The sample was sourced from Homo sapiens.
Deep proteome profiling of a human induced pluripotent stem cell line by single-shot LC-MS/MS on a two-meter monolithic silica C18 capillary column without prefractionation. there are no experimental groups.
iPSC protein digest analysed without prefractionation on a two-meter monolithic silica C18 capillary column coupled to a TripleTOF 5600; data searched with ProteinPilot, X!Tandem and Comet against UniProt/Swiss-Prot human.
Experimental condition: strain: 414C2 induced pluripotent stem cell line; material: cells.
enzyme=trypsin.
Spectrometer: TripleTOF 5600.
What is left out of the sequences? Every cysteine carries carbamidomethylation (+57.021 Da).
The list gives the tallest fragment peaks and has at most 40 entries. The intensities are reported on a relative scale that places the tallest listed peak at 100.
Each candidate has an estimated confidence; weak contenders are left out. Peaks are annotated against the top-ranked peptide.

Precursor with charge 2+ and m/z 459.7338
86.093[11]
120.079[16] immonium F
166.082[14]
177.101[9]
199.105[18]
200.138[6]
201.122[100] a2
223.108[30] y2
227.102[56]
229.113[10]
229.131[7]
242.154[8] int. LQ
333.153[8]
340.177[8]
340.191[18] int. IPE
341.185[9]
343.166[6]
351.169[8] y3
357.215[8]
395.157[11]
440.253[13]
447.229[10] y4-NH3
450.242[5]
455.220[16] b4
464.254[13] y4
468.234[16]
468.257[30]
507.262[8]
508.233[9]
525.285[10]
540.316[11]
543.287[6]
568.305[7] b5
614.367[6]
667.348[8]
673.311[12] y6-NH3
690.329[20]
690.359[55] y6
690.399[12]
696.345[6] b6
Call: DIPELQGF (prob. 98%)
Chemical formula: C42H63N9O14; Explained intensity: 47%; Source protein: Acetoacetyl-CoA synthetase (AACS, Q86V21); Species: Homo sapiens; Measured neutral mass: 917.453 Da